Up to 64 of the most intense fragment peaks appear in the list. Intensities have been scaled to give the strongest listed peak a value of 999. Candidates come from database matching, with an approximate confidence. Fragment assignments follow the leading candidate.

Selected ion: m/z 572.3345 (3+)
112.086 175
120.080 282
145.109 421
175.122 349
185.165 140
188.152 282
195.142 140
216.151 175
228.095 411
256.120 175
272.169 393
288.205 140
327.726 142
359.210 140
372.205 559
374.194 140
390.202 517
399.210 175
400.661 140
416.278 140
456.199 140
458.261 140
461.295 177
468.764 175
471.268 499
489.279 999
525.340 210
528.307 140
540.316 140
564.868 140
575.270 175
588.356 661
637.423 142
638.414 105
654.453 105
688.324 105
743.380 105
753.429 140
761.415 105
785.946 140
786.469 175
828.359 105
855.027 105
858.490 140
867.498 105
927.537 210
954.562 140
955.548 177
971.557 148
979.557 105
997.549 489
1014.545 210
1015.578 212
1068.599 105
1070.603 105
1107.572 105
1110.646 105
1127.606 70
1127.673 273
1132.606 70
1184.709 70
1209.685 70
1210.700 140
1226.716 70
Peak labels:
175.122 y1 +R
272.169 y2 +P
654.453 y5 +IIR
327.726 y5²⁺
927.537 y8 +GTD
1127.673 y10 +IS
1226.716 y11 +V
489.279 b4
588.356 b5 +V
637.423 y5-NH3
997.549 y9-NH3
1110.646 y10-NH3
1209.685 y11-NH3
372.205 b3-H2O
471.268 b4-H2O
188.152 a1
112.086 immonium R-NH3
145.109 tag ion
Shortlist: {"[+144.1021]-ASSVVISGTDIIRPR": 0.90}
Modifications: an iTRAQ 4-plex tag on the N-terminus | Precursor mass error: -2.5 ppm | Explained intensity: 45% | Bond coverage: 6 of 14 | Source protein: Fumarylacetoacetase (COLO4_31878, A0A1R3H374) | Location: 167-181 | Species: Corchorus olitorius | Measured neutral mass: 1713.982 Da | Order not fixed by the main ion series: A1-V4, I6-S7, G8-D10, I11-R13

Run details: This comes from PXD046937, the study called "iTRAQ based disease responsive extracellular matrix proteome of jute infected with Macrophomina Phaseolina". Species of origin: Corchorus olitorius. The sample: run type: fraction series; material: seedling extracellular matrix; extract: CaCl2-extracted cell wall proteins; itraq mix: uninfected control (114), Macrophomina phaseolina infected 24 h (115), 48 h (116), 96 h (117); fraction: SCX fraction 1. Protein cleavage by trypsin. The mass spectrometer used for acquisition was TripleTOF 6600.